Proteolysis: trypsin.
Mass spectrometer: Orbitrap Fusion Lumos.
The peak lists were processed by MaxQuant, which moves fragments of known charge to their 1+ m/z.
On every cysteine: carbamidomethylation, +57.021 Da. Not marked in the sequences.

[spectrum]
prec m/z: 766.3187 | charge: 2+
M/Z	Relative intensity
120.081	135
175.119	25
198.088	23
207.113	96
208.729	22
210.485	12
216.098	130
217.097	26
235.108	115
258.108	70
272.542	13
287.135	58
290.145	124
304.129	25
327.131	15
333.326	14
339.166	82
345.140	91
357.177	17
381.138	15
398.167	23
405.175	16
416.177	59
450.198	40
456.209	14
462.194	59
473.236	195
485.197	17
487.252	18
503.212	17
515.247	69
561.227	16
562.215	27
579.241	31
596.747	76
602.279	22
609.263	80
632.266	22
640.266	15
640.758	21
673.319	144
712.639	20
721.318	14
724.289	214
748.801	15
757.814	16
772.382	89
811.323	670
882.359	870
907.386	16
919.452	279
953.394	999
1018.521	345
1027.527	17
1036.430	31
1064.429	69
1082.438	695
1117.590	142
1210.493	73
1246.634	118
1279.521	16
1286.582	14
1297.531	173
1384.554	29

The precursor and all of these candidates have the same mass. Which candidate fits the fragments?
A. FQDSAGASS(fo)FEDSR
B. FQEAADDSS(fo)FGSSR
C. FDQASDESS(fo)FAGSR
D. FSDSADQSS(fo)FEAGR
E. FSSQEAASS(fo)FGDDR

Choose E, FSSQEAASS(fo)FGDDR. The b and y ions that match come to 2 for A, 3 for B, 3 for C, 4 for D and 17 for E.

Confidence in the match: probable, 90%
Marked peaks: [(175.119, "y1"), (290.145, "y2"), (405.175, "y3"), (462.194, "y4"), (609.263, "y5"), (724.289, "y6"), (811.323, "y7"), (882.359, "y8"), (953.394, "y9"), (1082.438, "y10"), (1210.493, "y11"), (1297.531, "y12"), (1384.554, "y13"), (235.108, "b2"), (450.198, "b4"), (579.241, "b5"), (721.318, "b7"), (1064.429, "y10-H2O"), (596.747, "y11-H2O++"), (1279.521, "y12-H2O"), (640.266, "y12-H2O++"), (640.758, "y12-NH3++"), (217.097, "b2-H2O"), (304.129, "b3-H2O"), (561.227, "b5-H2O"), (562.215, "b5-NH3"), (632.266, "b6-H2O"), (207.113, "a2"), (198.088, "int. SQ-H2O"), (216.098, "int. SQ"), (258.108, "int. QE"), (327.131, "int. SQE-H2O"), (345.140, "int. SQE"), (416.177, "int. SQEA"), (120.081, "immonium F")]